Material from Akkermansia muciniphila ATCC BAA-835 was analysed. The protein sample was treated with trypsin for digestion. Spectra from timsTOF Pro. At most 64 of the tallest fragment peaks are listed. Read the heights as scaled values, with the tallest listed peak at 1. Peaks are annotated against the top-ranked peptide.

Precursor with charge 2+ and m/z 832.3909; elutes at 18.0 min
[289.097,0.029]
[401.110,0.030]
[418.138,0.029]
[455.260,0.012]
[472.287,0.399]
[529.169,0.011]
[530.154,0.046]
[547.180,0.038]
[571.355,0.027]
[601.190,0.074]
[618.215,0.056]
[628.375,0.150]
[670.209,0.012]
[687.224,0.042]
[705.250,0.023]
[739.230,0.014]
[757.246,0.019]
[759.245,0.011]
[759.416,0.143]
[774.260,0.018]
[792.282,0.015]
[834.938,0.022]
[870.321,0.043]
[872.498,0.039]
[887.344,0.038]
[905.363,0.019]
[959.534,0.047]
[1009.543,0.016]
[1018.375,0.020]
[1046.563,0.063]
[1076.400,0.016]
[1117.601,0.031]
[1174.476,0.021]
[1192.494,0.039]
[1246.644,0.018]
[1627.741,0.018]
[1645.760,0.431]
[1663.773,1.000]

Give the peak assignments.
472.287 = y4, 571.355 = y5 +V, 628.375 = y6 +G, 759.416 = y7 +M, 872.498 = y8 +I, 959.534 = y9 +S, 1046.563 = y10 +S, 1117.601 = y11 +A, 1246.644 = y12 +E, 289.097 = b2 +QC[+57.0215], 418.138 = b3 +E, 547.180 = b4 +E, 618.215 = b5 +A, 705.250 = b6 +S, 792.282 = b7 +S, 905.363 = b8 +I, 1192.494 = b11 +MGV, 455.260 = y4-NH3, 401.110 = b3-NH3, 529.169 = b4-H2O, 530.154 = b4-NH3, 601.190 = b5-NH3, 1076.400 = b10-NH3, 1174.476 = b11-H2O, 1663.773 = p

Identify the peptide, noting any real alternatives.
QC[+57.0215]EEASSIMGVPSLR, secure

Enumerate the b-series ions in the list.
b2, b3, b4, b5, b6, b7, b8 and b11.

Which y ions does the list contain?
y4, y5, y6, y7, y8, y9, y10, y11 and y12.

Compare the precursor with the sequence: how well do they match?
The calculated value is m/z 832.3925, and the resulting error is -2.0 ppm.